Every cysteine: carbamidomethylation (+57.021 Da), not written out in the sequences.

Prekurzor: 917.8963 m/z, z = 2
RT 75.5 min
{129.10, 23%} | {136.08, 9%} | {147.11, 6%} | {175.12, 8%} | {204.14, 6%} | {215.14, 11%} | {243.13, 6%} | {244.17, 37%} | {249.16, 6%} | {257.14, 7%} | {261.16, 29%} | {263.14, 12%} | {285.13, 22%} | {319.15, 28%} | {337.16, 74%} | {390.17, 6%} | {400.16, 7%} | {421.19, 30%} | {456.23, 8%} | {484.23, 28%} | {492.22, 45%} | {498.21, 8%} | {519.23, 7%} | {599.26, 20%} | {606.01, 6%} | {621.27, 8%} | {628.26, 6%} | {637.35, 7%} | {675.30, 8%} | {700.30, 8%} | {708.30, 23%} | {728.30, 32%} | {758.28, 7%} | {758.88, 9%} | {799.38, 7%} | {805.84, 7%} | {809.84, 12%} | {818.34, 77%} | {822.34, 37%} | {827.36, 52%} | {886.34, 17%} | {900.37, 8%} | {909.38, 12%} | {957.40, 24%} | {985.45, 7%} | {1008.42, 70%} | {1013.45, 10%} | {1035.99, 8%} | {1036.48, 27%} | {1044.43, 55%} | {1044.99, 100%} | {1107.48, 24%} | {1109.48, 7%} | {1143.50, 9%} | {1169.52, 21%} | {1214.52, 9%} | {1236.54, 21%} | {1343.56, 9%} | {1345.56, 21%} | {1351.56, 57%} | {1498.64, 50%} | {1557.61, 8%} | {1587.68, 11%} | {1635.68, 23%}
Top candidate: AQHFDEVWNSEACNK (99%)
Molecular formula: C78H111N23O27S | Calculated monoisotopic mass: 1833.7740 Da | Explained intensity: 64% | Protein: ATP-dependent DNA helicase Q1 (RECQL, P46063) | Protein positions: 459-473 | Organism: Homo sapiens | Measured neutral mass: 1833.778 Da | Residues whose order the peaks leave open: A1-Q2
Labelled peaks: y1-H2O at 129.10; y1 at 147.11; internal HF-CO at 257.14; y2 at 261.16; internal HF at 285.13; b3-H2O at 319.15; b3 at 337.16; y3 at 421.19; a4 at 456.23; b4 at 484.23; y4 at 492.22; b5 at 599.26; y5 at 621.27; y6 at 708.30; b6 at 728.30; y13-NH3++ at 809.84; y13++ at 818.34; y7 at 822.34; b7 at 827.36; parent-NH3++ at 909.38; a8 at 985.45; y8 at 1008.42; b8 at 1013.45; y9 at 1107.48; b9-H2O at 1109.48; b10 at 1214.52; y10 at 1236.54; b11 at 1343.56; y11 at 1351.56; y12 at 1498.64; b13-NH3 at 1557.61; y13 at 1635.68

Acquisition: The biological source of the sample is Homo sapiens. Conditions of this sample: material: peripheral blood mononuclear cell nuclear extract; treatment: none (nuclear proteome); extract: nuclear extract, FASP digest; method: label-free, SAX fractionation; fraction: SAX pH 6. Fragmentation was done with HCD.